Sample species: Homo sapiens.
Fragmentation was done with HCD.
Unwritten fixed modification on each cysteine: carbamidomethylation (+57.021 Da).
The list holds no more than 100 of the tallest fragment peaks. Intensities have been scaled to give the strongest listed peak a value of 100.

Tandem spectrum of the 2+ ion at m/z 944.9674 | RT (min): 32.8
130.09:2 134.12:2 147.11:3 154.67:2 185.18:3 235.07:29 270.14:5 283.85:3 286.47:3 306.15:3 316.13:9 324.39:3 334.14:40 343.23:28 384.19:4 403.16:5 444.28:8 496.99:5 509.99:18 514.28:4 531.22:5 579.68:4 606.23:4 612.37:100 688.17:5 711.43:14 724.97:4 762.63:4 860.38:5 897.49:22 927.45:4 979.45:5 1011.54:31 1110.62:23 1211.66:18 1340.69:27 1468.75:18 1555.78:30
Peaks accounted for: [(130.09, "y1-17"), (147.11, "y1"), (235.07, "b2"), (270.14, "b3-64"), (306.15, "a3"), (316.13, "b3-18"), (334.14, "b3"), (343.23, "y3"), (403.16, "b4-18"), (444.28, "y4"), (531.22, "b6-18"), (612.37, "y6"), (711.43, "y7"), (860.38, "b9-18"), (897.49, "y9"), (1011.54, "y10"), (1110.62, "y11"), (1211.66, "y12"), (1340.69, "y13"), (1468.75, "y15"), (1555.78, "y16")]
Ranked matches:
1. M[Oxidation]SVSGAETVNGEVPATPVK: 99%
PTMs: oxidation on M1
Elemental formula: C79H133N21O30S
Calculated monoisotopic mass: 1887.9248 Da
Precursor mass error: -2.4 ppm
Backbone bonds with an ion: 13 of 18
Precursor neutral mass: 1887.920 Da